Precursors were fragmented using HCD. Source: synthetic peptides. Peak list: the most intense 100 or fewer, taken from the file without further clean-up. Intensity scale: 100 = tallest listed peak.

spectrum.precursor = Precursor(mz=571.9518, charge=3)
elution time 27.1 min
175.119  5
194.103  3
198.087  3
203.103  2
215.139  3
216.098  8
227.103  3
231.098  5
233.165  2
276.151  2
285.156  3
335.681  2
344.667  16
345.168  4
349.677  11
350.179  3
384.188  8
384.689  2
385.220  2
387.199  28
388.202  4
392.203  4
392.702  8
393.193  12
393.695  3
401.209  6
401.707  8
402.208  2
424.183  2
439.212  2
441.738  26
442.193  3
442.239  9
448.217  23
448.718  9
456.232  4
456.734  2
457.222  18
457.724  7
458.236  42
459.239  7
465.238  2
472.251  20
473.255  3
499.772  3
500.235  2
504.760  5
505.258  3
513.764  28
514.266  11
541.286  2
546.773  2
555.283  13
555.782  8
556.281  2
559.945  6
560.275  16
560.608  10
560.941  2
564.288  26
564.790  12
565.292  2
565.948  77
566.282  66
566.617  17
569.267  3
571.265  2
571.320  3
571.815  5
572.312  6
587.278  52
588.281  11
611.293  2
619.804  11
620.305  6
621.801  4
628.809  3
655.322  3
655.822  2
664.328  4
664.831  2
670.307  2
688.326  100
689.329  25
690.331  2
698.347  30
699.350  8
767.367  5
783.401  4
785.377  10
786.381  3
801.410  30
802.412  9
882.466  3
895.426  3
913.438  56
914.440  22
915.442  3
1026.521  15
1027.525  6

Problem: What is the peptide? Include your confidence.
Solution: {"DRLSPESQLTEAPDR": "99%"}

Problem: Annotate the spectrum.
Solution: {"175.119": "y1", "194.103": "y3++", "198.087": "internal-SQ-H2O", "203.103": "internal-TE-CO", "215.139": "internal-LT", "216.098": "internal-SQ", "227.103": "internal-PE", "231.098": "internal-TE", "276.151": "b5-H2O++", "285.156": "b5++", "344.667": "y6++", "345.168": "y6++ M+1", "349.677": "b6++", "350.179": "b6++ M+1", "384.188": "b7-H2O++", "384.689": "b7-H2O++ M+1", "385.220": "b3", "387.199": "y3", "388.202": "y3 M+1", "392.203": "y7-H2O++", "393.193": "b7++", "393.695": "b7++ M+1", "401.209": "y7++", "442.193": "internal-PESQ", "448.217": "b8-H2O++", "448.718": "b8-H2O++ M+1", "456.232": "y8-H2O++", "456.734": "y8-H2O++ M+1", "457.222": "b8++", "457.724": "b8++ M+1", "458.236": "y4", "459.239": "y4 M+1", "465.238": "y8++", "472.251": "b4", "473.255": "b4 M+1", "500.235": "y9-NH3++", "504.760": "b9-H2O++", "505.258": "b9-H2O++ M+1", "513.764": "b9++", "514.266": "b9++ M+1", "555.283": "b10-H2O++", "555.782": "b10-H2O++ M+1", "556.281": "b10-H2O++ M+2", "564.288": "b10++", "564.790": "b10++ M+1", "565.292": "b10++ M+2", "565.948": "precursor-H2O+++", "566.282": "precursor-H2O+++ M+1", "566.617": "precursor-H2O+++ M+2", "569.267": "y5-H2O", "587.278": "y5", "588.281": "y5 M+1", "619.804": "b11-H2O++", "620.305": "b11-H2O++ M+1", "621.801": "y11++", "628.809": "b11++", "655.322": "b12-H2O++", "655.822": "b12-H2O++ M+1", "664.328": "b12++", "664.831": "b12++ M+1", "688.326": "y6", "689.329": "y6 M+1", "690.331": "y6 M+2", "698.347": "b6", "699.350": "b6 M+1", "767.367": "b7-H2O", "783.401": "y7-H2O", "785.377": "b7", "786.381": "b7 M+1", "801.410": "y7", "802.412": "y7 M+1", "895.426": "b8-H2O", "913.438": "b8", "914.440": "b8 M+1", "915.442": "b8 M+2", "1026.521": "b9", "1027.525": "b9 M+1"}

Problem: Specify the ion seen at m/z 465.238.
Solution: You are looking at y8++ at m/z 465.238, which corresponds to the last 8 residues (QLTEAPDR), charge 2+.

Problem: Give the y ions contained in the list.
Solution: y1, y3, y4, y5, y6, y7, y8 and y11.